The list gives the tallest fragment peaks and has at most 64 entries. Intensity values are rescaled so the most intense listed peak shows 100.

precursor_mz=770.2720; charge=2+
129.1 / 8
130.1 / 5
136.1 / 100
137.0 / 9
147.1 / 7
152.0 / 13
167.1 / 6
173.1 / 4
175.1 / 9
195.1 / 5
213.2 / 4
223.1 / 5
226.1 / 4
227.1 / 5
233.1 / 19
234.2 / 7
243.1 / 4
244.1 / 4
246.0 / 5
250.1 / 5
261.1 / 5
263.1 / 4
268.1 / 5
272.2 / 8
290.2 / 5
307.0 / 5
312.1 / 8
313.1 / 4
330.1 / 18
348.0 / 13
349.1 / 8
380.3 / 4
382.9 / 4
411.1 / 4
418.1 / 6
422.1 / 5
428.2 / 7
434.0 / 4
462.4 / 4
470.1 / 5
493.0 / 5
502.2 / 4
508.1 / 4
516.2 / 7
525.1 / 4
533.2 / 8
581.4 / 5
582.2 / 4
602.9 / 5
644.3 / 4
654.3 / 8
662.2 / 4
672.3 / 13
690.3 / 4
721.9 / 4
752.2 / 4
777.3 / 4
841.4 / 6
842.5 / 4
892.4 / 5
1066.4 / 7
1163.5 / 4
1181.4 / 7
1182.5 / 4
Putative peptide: LFDSSDDEDS(ph)DSK (98%)
Cleavages seen: 3 of 12
Protein match: Nucleolar protein 8 (Nol8, Q3UHX0)
Residues whose order the peaks leave open: L1-F2, D3-D9, S10-S12
What each peak is: a_2+ = 233.1, a_3+ = 348.0, y_1-H2O+ = 129.1, y_5-H3PO4+ = 533.2, y_10-H3PO4+ = 1066.4, y_1+ = 147.1, y_4+ = 516.2, y_11-H3PO4+ = 1181.4, y_4-H3PO4+ = 418.1, y_8-H3PO4+ = 892.4, b_2+ = 261.1, y_6-H3PO4+ = 662.2, y_7-H3PO4+ = 777.3, b_2-H2O+ = 243.1, y_11-H3PO4+ 13C = 1182.5

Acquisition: The sample originates from Mus musculus. Instrument: Orbitrap Fusion Lumos. Fragment masses are of low resolution, good to about 0.5 m/z.